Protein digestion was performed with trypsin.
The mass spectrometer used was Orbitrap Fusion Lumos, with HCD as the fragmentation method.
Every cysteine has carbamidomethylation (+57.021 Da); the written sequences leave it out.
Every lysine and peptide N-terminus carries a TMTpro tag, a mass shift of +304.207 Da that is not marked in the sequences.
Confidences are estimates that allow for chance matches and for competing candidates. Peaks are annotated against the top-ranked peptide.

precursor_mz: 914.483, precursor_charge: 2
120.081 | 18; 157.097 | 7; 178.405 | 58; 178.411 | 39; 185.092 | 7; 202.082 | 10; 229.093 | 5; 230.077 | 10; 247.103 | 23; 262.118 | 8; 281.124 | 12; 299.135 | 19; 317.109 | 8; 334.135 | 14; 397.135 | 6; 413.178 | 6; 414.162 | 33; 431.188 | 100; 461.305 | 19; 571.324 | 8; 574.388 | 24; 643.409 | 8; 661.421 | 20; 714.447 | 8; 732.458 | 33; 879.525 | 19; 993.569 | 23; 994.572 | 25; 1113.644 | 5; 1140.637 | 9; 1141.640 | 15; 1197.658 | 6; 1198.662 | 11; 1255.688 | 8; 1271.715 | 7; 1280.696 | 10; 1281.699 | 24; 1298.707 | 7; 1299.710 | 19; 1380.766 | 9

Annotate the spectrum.
247.103	y2+
334.135	y3+
431.188	y4+
461.305	b2+
574.388	b3+
661.421	b4+
732.458	b5+
879.525	b6+
993.569	b7+
1140.637	b8+
1197.658	b9+
1298.707	b10+
229.093	y2-H2O+
230.077	y2-NH3+
317.109	y3-NH3+
413.178	y4-H2O+
414.162	y4-NH3+
643.409	b4-H2O+
714.447	b5-H2O+
1280.696	b10-H2O+
157.097	internal PS-CO
185.092	internal PS
202.082	internal SN
262.118	internal FN
281.124	internal PSN-H2O
299.135	internal PSN
120.081	immonium F
994.572	b7+ M+1

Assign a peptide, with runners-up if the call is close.
GVLSAFNFGTVPSNN (very strong)

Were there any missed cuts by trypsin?
No site was missed.